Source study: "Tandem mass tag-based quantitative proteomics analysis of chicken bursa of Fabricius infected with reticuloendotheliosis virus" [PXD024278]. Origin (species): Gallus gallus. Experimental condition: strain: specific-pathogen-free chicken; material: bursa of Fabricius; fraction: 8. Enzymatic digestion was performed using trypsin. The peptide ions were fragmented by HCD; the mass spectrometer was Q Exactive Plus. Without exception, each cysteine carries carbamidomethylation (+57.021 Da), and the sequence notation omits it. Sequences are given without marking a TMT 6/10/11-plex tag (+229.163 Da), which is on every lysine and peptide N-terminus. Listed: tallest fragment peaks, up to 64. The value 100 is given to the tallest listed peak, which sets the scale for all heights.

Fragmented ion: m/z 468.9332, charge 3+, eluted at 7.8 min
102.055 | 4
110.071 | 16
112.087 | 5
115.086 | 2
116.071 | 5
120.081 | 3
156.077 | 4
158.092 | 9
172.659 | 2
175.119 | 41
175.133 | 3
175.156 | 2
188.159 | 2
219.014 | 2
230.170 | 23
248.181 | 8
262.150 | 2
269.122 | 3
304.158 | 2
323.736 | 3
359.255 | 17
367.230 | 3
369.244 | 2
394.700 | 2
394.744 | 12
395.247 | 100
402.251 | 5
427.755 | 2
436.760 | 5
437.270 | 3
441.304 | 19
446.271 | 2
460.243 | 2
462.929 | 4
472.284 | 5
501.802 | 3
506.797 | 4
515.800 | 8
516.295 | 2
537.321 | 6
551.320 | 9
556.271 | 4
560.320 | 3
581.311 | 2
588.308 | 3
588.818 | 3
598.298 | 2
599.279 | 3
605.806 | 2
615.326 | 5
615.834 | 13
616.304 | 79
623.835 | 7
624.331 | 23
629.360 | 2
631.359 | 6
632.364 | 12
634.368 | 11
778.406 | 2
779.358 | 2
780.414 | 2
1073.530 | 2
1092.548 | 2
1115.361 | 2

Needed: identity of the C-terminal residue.
It is arginine (R).

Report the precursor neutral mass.
In daltons, 1403.778, from (m/z − 1.00728) × 3.

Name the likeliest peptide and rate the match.
SKDPGSAER 0.95

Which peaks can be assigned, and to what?
m/z 102.055: immonium E
m/z 112.087: immonium R-NH3
m/z 158.092: y1-NH3
m/z 175.119: y1
m/z 230.170: whole tag
m/z 304.158: y2
m/z 395.247: b3++
m/z 462.929: precursor-H2O+++
m/z 472.284: b5++
m/z 506.797: b6-H2O++
m/z 515.800: b6++
m/z 551.320: b7++
m/z 598.298: y6-H2O
m/z 599.279: y6-NH3
m/z 615.834: b8++
m/z 616.304: y6

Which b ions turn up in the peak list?
b3, b5, b6, b7 and b8.

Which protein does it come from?
Zinc finger MYND-type containing 8 (ZMYND8, A0A8V1A2C2), residues 58 to 66.

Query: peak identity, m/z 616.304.
It is y6 at m/z 616.304: the last 6 residues (PGSAER), charge 1+.

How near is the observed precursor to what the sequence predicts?
theoretical_mz=468.9331; error=+0.2 ppm.